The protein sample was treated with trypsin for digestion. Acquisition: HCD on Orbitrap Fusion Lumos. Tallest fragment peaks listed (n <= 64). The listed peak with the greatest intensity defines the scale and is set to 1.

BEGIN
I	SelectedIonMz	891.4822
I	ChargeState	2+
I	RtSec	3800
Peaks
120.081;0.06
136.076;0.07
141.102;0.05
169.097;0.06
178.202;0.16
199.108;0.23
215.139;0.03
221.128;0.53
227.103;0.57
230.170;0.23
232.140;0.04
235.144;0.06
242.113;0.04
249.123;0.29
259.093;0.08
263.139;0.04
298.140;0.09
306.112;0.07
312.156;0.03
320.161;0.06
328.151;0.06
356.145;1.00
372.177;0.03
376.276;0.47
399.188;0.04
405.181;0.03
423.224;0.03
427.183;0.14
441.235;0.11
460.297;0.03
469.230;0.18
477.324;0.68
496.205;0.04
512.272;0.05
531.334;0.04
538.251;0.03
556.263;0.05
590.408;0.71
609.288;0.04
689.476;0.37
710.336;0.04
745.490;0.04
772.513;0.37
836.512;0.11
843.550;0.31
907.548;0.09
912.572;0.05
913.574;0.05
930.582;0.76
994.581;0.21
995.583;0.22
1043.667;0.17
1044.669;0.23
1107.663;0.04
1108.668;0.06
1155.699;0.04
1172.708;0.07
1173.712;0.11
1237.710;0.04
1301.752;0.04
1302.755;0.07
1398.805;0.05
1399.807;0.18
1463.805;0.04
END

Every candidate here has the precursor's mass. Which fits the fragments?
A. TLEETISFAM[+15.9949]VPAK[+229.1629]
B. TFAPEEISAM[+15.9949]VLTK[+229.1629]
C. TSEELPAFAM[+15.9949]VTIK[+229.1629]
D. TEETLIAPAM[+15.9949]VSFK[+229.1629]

B - TFAPEEISAM[+15.9949]VLTK[+229.1629]. Count of matched b and y ions: 2 for A, 10 for B, 5 for C and 1 for D.

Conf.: high, 99%
What each peak is: 356.145 int. PEE, 930.582 y7-CH4SO, 590.408 y3, 477.324 y2, 221.128 a2, 376.276 y1, 772.513 y5-CH4SO, 689.476 y4, 843.550 y6-CH4SO, 249.123 b2, 230.170 intact tag, 995.583 y7+i, 994.581 y7, 469.230 int. PEEI, 1043.667 y8-CH4SO, 427.183 int. APEE, 836.512 y5, 907.548 y6, 298.140 int. APE, 1172.708 y9-CH4SO, 306.112 int. SAM[+15.9949], 120.081 immonium F, 320.161 b3, 556.263 int. PEEIS, 1398.805 y11-CH4SO, 1107.663 y8, 1301.752 y10-CH4SO, 460.297 y2-NH3, 372.177 int. EEI, 405.181 int. SAM[+15.9949]V